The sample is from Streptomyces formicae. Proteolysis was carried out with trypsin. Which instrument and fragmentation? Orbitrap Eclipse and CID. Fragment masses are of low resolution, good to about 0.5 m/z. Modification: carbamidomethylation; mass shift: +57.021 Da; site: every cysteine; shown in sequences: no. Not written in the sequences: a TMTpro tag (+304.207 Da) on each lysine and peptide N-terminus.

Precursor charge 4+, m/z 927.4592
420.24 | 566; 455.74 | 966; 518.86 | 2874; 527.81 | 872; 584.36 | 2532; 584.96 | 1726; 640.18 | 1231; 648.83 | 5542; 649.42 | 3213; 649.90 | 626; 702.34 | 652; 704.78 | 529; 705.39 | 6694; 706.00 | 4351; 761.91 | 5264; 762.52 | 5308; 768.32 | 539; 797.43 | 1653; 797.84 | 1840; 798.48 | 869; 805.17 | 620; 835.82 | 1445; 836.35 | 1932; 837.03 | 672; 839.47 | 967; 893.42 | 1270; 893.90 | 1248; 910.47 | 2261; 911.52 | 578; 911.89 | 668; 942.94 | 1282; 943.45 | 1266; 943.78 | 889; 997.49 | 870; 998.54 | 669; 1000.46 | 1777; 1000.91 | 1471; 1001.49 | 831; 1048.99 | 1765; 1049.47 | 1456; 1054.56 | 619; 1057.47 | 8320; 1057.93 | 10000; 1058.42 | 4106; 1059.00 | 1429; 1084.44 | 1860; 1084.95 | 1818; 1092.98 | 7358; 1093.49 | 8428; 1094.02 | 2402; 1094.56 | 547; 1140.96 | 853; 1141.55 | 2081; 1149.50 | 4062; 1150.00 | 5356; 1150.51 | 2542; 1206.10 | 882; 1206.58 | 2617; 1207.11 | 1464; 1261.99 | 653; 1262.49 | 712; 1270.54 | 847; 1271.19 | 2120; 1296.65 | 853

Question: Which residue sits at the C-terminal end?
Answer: R = arginine.

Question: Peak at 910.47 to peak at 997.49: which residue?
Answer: The residue matching the gap of 87.02 is serine (S), residue mass 87.03.

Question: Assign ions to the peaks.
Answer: y11++ (702.34), y15++ (893.90), y16++ (942.94), y17++ (1000.46), y18++ (1057.93), y19++ (1093.49), y20++ (1150.00), y21++ (1206.10), y22++ (1270.54), b3 (640.18), b4 (768.32), b5 (839.47), b5++ (420.24), b6 (910.47), b7 (997.49), b8 (1054.56), b10 (1296.65), b15++ (911.89), y18+++ or b11++ (705.39), y6-NH3 or y14++ (836.35), b6 isotope (911.52), b7 isotope (998.54)

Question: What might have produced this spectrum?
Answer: FTSQAASGLEIIANDVDPAVSTTFNDEDYRR [near certain]